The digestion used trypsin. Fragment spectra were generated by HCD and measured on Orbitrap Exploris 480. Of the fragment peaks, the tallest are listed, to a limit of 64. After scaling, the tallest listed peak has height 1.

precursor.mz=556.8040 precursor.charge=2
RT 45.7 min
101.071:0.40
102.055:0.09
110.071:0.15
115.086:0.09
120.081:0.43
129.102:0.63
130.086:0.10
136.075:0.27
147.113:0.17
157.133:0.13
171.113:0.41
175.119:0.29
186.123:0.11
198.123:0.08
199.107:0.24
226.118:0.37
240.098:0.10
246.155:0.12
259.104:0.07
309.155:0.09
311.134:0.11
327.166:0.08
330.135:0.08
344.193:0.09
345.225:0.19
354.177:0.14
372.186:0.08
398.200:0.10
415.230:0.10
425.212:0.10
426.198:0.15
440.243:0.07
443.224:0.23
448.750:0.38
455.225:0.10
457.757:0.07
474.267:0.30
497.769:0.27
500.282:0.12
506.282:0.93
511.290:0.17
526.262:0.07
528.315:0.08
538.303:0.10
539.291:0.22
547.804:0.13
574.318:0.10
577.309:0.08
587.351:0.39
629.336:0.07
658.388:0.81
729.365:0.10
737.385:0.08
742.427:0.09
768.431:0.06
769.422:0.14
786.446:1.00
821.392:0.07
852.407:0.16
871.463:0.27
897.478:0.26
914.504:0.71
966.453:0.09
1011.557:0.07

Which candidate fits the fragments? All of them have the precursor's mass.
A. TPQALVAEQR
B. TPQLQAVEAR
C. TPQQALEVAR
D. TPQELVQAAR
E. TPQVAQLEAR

C, namely TPQQALEVAR. Matched fragment ions of the b and y series: 10 for A, 11 for B, 15 for C, 9 for D and 10 for E.

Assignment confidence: near certain
Annotated peaks:
* 175.119 = y1 +R
* 246.155 = y2 +A
* 345.225 = y3 +V
* 474.267 = y4 +E
* 587.351 = y5 +L
* 658.388 = y6 +A
* 786.446 = y7 +Q
* 914.504 = y8 +Q
* 457.757 = y8++
* 1011.557 = y9 +P
* 506.282 = y9++
* 199.107 = b2 +TP
* 327.166 = b3 +Q
* 455.225 = b4 +Q
* 526.262 = b5 +A
* 768.431 = y7-H2O
* 769.422 = y7-NH3
* 897.478 = y8-NH3
* 448.750 = y8-H2O++
* 497.769 = y9-NH3++
* 309.155 = b3-H2O
* 171.113 = a2
* 547.804 = prec-H2O++
* 198.123 = internal PQ-CO
* 226.118 = internal PQ
* 354.177 = internal PQQ
* 425.212 = internal PQQA
* 101.071 = immonium Q
* 102.055 = immonium E
Another precursor seems to contribute: FNDYAQEVK, 2+, precursor 557.26. Ions: y1 147.113, y5 574.318, y6 737.385, y7 852.407, y8 966.453